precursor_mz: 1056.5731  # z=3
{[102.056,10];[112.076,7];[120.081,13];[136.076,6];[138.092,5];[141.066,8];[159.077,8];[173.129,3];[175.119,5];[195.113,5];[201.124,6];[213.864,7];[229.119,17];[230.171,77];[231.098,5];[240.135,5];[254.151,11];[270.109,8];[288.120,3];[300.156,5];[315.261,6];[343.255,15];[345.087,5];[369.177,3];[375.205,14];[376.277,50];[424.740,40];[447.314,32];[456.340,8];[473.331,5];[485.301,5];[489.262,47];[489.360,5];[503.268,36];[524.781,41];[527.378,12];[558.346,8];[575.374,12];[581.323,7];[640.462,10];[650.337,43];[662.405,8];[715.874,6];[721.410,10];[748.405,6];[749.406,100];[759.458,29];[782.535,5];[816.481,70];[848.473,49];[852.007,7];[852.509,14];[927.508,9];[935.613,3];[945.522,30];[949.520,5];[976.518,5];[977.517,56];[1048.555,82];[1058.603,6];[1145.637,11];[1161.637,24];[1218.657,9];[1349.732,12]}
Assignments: y1 (376.277), y2 (447.314), y3 (575.374), y4 (662.405), y5 (759.458), y6 (816.481), y7 (945.522), y8 (1058.603), y9 (1145.637), y11 (1349.732), b3 (503.268), b4 (650.337), b5 (749.406), b6 (848.473), b7 (977.517), b8 (1048.555), b9 (1161.637), b10 (1218.657), y3-NH3 (558.346), y7-H2O (927.508), a5 (721.410), a7 (949.520), internal GT-H2O (141.066), internal GT (159.077), internal SI-CO (173.129), internal SI (201.124), internal VE (229.119), internal TE (231.098), internal GTE-H2O (270.109), internal GTE (288.120), internal VEA (300.156), imm. E (102.056), imm. F (120.081), whole tag (230.171)
Candidate sequences:
* [TMT6plex]-SADFVVEAIGTEVGTLGFSIEGPSQAK[TMT6plex], 99%
Matched intensity: 73%; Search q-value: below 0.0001; Protein match: Filamin-C (Flnc, Q8VHX6); Residues: 590-616; Measured neutral mass: 3166.697 Da; Stretches of unproven order: S1-D3, T11-L16, G17-F18

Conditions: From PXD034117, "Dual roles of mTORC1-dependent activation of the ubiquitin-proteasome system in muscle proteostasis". The specimen is from Mus musculus. Sample details: material: skeletal muscle. Cleaved with trypsin. MS used: Q Exactive HF.